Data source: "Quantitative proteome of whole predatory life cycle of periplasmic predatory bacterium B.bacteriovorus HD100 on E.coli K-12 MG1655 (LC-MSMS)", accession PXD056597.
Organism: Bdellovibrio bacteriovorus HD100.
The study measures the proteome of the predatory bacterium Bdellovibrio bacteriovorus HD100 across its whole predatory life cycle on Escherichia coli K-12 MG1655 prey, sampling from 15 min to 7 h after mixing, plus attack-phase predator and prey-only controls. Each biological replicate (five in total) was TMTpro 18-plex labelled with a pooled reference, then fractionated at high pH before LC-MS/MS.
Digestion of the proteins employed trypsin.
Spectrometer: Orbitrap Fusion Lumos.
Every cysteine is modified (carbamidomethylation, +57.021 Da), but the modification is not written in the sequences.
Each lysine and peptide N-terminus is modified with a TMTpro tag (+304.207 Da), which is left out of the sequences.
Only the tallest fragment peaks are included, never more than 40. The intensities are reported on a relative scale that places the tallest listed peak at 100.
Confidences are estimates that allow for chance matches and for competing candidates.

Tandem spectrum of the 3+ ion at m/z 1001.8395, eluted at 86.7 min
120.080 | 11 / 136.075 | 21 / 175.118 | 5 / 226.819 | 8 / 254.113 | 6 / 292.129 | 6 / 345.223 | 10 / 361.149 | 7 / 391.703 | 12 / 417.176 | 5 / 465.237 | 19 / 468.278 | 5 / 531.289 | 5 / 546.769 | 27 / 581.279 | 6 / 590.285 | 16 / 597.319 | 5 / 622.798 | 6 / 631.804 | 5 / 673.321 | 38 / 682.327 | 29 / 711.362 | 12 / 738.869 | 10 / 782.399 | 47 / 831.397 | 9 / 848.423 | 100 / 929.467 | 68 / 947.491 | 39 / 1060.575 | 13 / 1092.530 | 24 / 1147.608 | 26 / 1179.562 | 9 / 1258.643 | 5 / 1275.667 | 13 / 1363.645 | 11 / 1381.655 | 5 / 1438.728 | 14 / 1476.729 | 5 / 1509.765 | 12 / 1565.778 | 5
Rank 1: YENAFYSTTIAYQSIVPGYGEGLR (prob. 0.99)
PTMs: only the fixed ones
Calculated mass: 3002.4986 Da
Precursor mass error: -0.7 ppm
Backbone bonds with an ion: 18 of 23
Observed mass: 3002.497 Da
Peak annotations: 120.080 (immonium F), 136.075 (immonium Y), 175.118 (y1), 292.129 (internal YQ), 345.223 (y3), 468.278 (b1), 531.289 (y5), 597.319 (b2), 711.362 (b3), 782.399 (b4), 831.397 (y8-NH3), 848.423 (y8), 929.467 (b5), 947.491 (y9), 1060.575 (y10), 1092.530 (b6), 1147.608 (y11), 1179.562 (b7), 1258.643 (y12-NH3), 1275.667 (y12), 1363.645 (b9-H2O), 1381.655 (b9), 1438.728 (y13), 1476.729 (b10-H2O), 1509.765 (y14), 1565.778 (b11)